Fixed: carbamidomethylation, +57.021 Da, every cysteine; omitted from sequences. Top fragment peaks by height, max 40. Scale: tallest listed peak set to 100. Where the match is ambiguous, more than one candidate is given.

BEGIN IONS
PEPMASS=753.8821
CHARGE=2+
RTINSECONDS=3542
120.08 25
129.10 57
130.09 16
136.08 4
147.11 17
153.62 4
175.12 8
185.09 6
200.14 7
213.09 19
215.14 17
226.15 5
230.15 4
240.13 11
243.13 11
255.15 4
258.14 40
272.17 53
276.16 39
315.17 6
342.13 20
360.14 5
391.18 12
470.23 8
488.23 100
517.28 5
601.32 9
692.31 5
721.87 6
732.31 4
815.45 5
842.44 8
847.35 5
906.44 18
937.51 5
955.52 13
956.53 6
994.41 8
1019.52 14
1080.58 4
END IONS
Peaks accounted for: y1-H2O+ = 129.10, y1-NH3+ = 130.09, y1+ = 147.11, internal PD-CO = 185.09, b2+ = 200.14, internal PD = 213.09, internal TL = 215.14, y2-H2O+ = 258.14, y2+ = 276.16, b3+ = 315.17, internal PDE = 342.13, y3+ = 391.18, y4-H2O+ = 470.23, y4+ = 488.23, y5+ = 601.32, b6+ = 692.31, y7+ = 815.45, b8-CH4SO+ = 842.44, b8+ = 906.44, b9+ = 1019.52
First choice: KADM(+15.99)VMTLIPDEK [tentative]; or KADMVM(+15.99)TLIPDEK [tentative]
Precursor neutral mass: 1505.750 Da

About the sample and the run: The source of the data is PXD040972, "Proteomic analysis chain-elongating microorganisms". Sample conditions: organism: Clostridium kluyveri-dominated enrichment culture; material: cell pellet; medium: mineral medium. Proteins were digested with trypsin. The instrument in this experiment was Q Exactive; ions were fragmented by HCD.